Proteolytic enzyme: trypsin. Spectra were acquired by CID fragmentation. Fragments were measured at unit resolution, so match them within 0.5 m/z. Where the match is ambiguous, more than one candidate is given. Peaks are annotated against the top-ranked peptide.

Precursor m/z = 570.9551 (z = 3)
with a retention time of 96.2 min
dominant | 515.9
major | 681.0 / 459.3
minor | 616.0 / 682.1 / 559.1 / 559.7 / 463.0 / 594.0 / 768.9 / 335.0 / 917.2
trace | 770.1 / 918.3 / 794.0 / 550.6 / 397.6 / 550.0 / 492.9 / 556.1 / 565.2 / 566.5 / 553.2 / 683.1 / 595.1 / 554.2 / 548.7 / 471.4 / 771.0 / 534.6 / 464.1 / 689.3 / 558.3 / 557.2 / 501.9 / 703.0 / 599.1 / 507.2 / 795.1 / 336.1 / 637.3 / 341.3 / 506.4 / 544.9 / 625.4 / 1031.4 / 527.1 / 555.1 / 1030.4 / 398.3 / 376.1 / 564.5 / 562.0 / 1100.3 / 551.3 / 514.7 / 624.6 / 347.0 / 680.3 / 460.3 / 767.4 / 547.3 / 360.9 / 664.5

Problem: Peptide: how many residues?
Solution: It has 13 residues.

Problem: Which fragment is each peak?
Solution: 335.0 is y2 +C(+57.02)R, 463.0 is y3 +Q, 594.0 is y4 +M, 681.0 is y5 +S, 794.0 is y6 +I, 397.6 is y6(2+), 917.2 is b7, 459.3 is b7(2+), 1030.4 is b8 +I, 515.9 is b8(2+), 559.1 is b9(2+) +S, 768.9 is b12(2+) +MQC(+57.02), 616.0 is b10-18(2+) or b10-17(2+), 464.1 is y3+i, 595.1 is y4+i, 682.1 is y5+i, 795.1 is y6+i, 918.3 is b7+i

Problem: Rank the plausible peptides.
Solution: (+229.16)-SPLAGDFISMQC(+57.02)R
Probability: 0.99

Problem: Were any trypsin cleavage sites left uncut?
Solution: No missed sites.

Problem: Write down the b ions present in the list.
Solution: b7, b8, b9 and b12.

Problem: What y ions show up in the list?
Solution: y2, y3, y4, y5 and y6.

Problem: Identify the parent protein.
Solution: Actin-like protein 6B (Actl6b, Q99MR0), residues 192 to 204.